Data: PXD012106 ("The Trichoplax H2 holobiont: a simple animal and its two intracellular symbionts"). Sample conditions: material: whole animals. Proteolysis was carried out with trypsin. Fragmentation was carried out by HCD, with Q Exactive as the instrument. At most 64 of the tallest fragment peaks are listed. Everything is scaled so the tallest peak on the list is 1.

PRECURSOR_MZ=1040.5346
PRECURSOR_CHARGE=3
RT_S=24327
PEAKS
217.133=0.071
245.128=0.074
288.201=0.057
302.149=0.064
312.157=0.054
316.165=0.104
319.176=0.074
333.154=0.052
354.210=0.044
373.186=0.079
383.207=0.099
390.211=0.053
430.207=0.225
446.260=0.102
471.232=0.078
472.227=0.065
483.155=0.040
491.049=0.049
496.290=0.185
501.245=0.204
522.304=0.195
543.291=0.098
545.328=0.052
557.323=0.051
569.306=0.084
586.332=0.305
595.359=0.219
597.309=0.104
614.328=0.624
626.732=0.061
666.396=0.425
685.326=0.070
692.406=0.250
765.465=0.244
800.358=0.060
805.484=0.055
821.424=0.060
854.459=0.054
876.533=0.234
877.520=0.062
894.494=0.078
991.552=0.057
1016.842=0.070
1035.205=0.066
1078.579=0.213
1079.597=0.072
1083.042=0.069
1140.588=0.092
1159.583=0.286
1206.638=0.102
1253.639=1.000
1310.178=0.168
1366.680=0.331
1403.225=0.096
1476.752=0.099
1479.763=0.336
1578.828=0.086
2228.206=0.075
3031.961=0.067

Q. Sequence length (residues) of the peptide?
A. A total of 28 residues.

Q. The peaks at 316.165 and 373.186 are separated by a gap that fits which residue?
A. Subtraction gives 57.021, which matches the residue mass of glycine (G) (57.021).

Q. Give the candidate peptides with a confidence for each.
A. {"APFGQLPMLEVDDKVLC(cam)QSDAIAVYLAR": "firm, 99%"}

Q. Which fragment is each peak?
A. y22 2+ 1253.639; b6 614.328; y13 1479.763; y12 1366.680; a6 586.332; y6 692.406; y8 876.533; int. PFGQ 430.207; y10 1078.579; b5 501.245; y4 522.304; y9 2+ 496.290; y23 2+ 1310.178; b3 316.165; b6-NH3 597.309; y11 1206.638; int. PFGQL 543.291; y14 1578.828; b4 373.186; int. PF 245.128; int. PF-CO 217.133; int. PMLEVD 685.326; y19 2+ 1083.042; int. PFG 302.149; y9 991.552; y7 805.484; int. FGQ 333.154

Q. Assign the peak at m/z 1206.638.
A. At m/z 1206.638: y11, corresponding to the last 11 residues (QSDAIAVYLAR), charge 1+.

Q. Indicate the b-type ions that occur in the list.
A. b3, b4, b5 and b6.